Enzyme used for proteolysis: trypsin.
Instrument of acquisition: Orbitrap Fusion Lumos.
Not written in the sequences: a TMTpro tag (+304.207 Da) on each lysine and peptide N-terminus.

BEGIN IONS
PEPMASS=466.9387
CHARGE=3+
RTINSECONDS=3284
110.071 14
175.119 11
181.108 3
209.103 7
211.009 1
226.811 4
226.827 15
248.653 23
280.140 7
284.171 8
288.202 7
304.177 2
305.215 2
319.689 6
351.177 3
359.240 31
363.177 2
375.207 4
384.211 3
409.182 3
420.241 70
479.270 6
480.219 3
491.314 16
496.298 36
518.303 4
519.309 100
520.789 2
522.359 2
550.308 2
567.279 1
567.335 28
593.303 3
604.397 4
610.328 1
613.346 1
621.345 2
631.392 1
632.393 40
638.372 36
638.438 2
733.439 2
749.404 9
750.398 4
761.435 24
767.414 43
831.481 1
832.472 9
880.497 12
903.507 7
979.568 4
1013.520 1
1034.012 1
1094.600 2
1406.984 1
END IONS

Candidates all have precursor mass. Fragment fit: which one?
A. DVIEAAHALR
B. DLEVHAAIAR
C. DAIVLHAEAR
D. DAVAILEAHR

The peptide is DVIEAAHALR (A). How many b and y ions does each candidate match? 20 for A, 8 for B, 3 for C and 3 for D.

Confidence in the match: 0.99
Peak labels: 519.309 (b2) | 420.241 (b1) | 767.414 (y7) | 632.393 (b3) | 496.298 (y4) | 638.372 (y6) | 359.240 (y3) | 567.335 (y5) | 761.435 (b4) | 248.653 (y4(2+)) | 491.314 (a2) | 110.071 (immonium H) | 880.497 (y8) | 175.119 (y1) | 749.404 (y7-H2O) | 832.472 (b5) | 284.171 (y5(2+)) | 903.507 (b6) | 280.140 (AAH internal) | 209.103 (AH internal) | 288.202 (y2) | 319.689 (y6(2+)) | 479.270 (y4-NH3) | 375.207 (y7-H2O(2+)) | 979.568 (y9) | 604.397 (a3) | 409.182 (EAAH internal) | 384.211 (y7(2+)) | 351.177 (AAHA internal) | 181.108 (AH-CO internal) | 621.345 (y6-NH3) | 733.439 (a4) | 305.215 (intact tag) | 550.308 (y5-NH3) | 520.789 (b7(2+))